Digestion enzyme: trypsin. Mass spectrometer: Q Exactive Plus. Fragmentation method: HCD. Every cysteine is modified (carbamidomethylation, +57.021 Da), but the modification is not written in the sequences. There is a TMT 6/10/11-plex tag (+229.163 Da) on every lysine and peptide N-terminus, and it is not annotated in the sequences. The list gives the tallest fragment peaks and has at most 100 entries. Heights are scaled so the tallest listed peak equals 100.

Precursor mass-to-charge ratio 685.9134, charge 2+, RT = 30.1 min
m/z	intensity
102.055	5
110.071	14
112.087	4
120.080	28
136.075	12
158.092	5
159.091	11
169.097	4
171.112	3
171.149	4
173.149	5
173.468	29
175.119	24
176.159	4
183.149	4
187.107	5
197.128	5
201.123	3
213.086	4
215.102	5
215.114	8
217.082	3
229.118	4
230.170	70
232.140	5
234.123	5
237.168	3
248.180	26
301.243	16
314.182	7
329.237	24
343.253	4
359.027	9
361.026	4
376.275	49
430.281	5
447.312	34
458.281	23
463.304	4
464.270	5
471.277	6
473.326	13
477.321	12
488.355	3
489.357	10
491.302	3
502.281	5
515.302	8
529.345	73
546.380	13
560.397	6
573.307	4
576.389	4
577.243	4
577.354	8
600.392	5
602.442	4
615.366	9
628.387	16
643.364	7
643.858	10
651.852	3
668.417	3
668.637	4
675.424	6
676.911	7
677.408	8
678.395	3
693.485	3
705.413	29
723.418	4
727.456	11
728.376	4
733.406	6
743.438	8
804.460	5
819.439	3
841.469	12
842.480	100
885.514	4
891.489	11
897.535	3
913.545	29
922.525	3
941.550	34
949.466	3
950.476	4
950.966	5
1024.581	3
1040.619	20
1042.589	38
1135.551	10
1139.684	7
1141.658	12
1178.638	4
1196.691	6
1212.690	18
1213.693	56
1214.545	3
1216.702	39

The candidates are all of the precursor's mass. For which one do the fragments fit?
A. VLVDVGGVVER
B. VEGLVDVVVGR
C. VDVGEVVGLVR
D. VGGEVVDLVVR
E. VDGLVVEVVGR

B (VEGLVDVVVGR). Matches among the b and y ions: 4 for A, 16 for B, 4 for C, 4 for D and 9 for E.

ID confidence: confident
Fragment ions:
842.480  b6
529.345  y5
230.170  cleaved tag
1042.589  y10
941.550  b7
913.545  y9
329.237  b1
175.119  y1
458.281  b2
1040.619  b8
628.387  b4
301.243  a1
727.456  b5
515.302  b3
677.408  prec-H2O 2+ M+1
743.438  y7
215.114  y2-NH3
676.911  prec-H2O 2+
1139.684  b9
314.182  y3-NH3
232.140  y2
600.392  a4
430.281  y4
158.092  y1-NH3
102.055  immonium E
112.087  immonium R-NH3
1024.581  y10-H2O